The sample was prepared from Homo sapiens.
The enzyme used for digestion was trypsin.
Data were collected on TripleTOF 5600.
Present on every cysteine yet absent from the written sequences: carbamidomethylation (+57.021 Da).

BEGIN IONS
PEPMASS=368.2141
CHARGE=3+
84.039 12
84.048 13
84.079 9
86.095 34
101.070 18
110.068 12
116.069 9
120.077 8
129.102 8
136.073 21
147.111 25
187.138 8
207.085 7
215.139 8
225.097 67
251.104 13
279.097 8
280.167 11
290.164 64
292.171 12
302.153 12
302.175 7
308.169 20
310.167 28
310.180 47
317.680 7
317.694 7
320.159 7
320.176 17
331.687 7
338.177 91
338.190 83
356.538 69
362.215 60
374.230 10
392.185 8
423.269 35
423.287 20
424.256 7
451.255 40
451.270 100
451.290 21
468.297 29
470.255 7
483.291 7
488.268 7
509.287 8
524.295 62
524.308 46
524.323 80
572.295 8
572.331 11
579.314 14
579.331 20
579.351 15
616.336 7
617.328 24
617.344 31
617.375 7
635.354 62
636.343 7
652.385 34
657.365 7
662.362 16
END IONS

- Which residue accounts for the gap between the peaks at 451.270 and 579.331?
  The gap comes to 128.061. The residue that fits is glutamine (Q), residue mass 128.059.

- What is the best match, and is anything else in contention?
  HSLLQTLYK
Probability: 99%
Alternative assignments: none

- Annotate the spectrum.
  y1 147.111
y2 310.180
y4 524.308
y8++ 483.291
b2 225.097
b3 338.177
b4 451.270
b5 579.331
b5++ 290.164
y1-H2O 129.102
y5-H2O++ 317.680
y6-H2O++ 374.230
b2-H2O 207.085
b3-H2O 320.176
b6-H2O 662.362
b6-H2O++ 331.687
b8-NH3++ 470.255
a4 423.269
p-H2O+++ 362.215
imm(L/I) 86.095
imm(Q) 101.070

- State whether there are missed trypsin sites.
  It has none.

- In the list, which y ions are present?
  y1, y2, y4 and y8.

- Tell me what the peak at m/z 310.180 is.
  The peak at m/z 310.180 is assigned to y2, which represents the last 2 residues (YK), charge 1+.